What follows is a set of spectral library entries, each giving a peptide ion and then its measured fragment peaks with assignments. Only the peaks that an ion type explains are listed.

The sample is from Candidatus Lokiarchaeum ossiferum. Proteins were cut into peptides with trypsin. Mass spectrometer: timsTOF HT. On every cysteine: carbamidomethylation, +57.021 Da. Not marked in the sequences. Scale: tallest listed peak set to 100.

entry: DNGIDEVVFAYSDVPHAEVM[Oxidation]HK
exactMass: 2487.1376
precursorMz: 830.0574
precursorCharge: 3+
Ion m/z	abundance	label
1044.990	100	y18(2+)
824.387	82	parent-NH3(3+)
823.883	71	y14(2+)
873.420	70	y15(2+)
743.326	39	b7
726.296	34	b7-NH3
750.349	31	y13(2+)
287.095	29	b3
715.333	28	y12(2+) 13C
400.182	26	b4
922.956	23	y16(2+)
987.482	23	y17(2+)
372.186	21	a4
515.209	20	b5
714.828	18	y12(2+)
964.467	16	y8
644.251	13	b6
627.236	12	b6-NH3
1045.516	11	y9-H2O
626.241	11	b6-H2O
383.161	10	b4-NH3
532.273	9	y9(2+)
824.048	8	parent-H2O(3+)
1130.036	8	y20(2+)
867.417	8	y7
842.373	7	b8
725.303	7	b7-H2O
989.461	7	b9
END
ID confidence: 98%

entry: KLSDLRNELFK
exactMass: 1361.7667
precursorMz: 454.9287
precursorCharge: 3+
Ion m/z	abundance	label
561.300	100	y9(2+)
449.254	85	parent-NH3(3+)
618.344	77	y10(2+) 13C
617.841	64	y10(2+)
460.272	49	y7(2+)
478.760	17	b8(2+)
608.834	17	b10(2+)
294.184	14	y2
650.358	14	y5
526.790	13	b9-NH3(2+)
517.789	11	y8(2+)
276.171	10	y2-H2O
444.248	10	b4
END
ID confidence: 99%